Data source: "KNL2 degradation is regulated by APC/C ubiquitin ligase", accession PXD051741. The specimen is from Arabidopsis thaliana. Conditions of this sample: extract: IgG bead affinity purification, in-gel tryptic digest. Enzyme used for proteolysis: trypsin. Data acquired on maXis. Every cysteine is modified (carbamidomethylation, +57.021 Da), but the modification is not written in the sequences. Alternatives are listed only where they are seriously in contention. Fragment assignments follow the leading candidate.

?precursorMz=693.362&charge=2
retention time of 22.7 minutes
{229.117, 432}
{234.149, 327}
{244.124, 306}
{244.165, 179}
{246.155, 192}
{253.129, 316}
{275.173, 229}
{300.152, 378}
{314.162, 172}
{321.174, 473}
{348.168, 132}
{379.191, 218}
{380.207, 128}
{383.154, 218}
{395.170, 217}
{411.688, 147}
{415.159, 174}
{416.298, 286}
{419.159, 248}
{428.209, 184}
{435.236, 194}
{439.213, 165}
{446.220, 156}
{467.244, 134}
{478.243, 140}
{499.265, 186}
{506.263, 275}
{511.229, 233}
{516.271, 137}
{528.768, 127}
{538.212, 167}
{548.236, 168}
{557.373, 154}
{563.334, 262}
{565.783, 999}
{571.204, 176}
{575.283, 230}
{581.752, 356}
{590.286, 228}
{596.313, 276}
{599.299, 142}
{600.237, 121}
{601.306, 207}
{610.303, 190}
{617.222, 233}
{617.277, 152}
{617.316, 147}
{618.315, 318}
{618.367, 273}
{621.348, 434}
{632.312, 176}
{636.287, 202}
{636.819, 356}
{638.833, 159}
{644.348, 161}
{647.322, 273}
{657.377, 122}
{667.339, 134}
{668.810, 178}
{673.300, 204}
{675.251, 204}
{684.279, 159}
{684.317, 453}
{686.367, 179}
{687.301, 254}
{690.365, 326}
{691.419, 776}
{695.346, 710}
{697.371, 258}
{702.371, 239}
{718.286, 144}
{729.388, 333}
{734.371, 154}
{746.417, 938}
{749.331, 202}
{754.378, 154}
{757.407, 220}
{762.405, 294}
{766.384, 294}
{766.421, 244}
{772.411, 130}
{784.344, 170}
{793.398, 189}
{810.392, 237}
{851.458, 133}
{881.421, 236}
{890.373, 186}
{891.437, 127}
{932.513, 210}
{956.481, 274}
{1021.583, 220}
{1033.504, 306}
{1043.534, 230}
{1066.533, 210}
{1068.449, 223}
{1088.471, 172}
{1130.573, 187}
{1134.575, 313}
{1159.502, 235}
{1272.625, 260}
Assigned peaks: 234.149 y2 +SK, 321.174 y3 +S, 762.405 y7, 956.481 y9 +GH, 1043.534 y10 +S, 1130.573 y11 +S, 565.783 y11 2+, 601.306 y12 2+ +A, 1272.625 y13 +A, 636.819 y13 2+, 695.346 b8, 766.384 b9 +A, 1134.575 b12-H2O
Proposed sequence: IAASSGHAAWISSK 99%
Mods: none
Elemental formula: C61H96N18O19
Calculated monoisotopic mass: 1384.7099 Da
Cleavages seen: 10 of 13
Precursor neutral mass: 1384.709 Da